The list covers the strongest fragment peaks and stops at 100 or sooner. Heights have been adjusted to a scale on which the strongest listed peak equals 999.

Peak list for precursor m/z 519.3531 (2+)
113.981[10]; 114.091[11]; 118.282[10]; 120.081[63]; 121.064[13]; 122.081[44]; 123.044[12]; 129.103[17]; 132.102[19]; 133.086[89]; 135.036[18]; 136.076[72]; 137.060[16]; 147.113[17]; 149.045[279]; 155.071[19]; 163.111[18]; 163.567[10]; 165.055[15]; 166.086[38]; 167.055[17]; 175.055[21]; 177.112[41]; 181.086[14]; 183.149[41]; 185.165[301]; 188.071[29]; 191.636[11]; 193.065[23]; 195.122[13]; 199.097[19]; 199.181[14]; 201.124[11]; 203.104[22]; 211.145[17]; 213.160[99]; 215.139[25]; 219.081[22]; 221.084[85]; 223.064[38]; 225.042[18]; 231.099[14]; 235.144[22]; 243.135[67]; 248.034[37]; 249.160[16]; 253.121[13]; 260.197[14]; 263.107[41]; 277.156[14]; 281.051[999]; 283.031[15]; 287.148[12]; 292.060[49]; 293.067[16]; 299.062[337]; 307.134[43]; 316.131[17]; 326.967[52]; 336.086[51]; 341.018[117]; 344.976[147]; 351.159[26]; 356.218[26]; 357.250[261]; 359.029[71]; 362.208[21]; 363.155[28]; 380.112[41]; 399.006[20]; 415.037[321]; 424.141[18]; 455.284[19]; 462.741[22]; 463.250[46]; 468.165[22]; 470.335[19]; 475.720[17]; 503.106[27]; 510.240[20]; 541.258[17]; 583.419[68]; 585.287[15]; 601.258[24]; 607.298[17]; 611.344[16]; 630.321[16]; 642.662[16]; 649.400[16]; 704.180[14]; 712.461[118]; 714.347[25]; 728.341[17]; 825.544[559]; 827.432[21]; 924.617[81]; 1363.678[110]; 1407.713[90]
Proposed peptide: IVLELIPLK (firm)
Mods: none
Molecular formula: C51H92N10O12
Monoisotopic mass: 1036.6896 Da
Precursor error: +2.0 ppm
Bond coverage: 8 of 8
Source protein: Cytochrome c oxidase subunit 2 (MT-CO2, P00403)
Position in protein: 209-217
Order taken from the database: none
Peak annotations: 129.103: y1-18, 147.113: y1, 185.165: a2, 213.160: b2, 260.197: y2, 356.218: internal LEL, 357.250: y3, 455.284: b4, 470.335: y4, 583.419: y5, 712.461: y6, 825.544: y7, 924.617: y8

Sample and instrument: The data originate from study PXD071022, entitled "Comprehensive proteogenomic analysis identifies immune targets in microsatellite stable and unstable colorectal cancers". Taxonomy: Homo sapiens. Recorded for this sample: material: primary tumor tissue (sigmoid colon); clinical group: colon adenocarcinoma; extract: HLA class I peptides (W6/32 immunoprecipitation). No protease was used to prepare these peptides. Acquisition instrument: Orbitrap Ascend.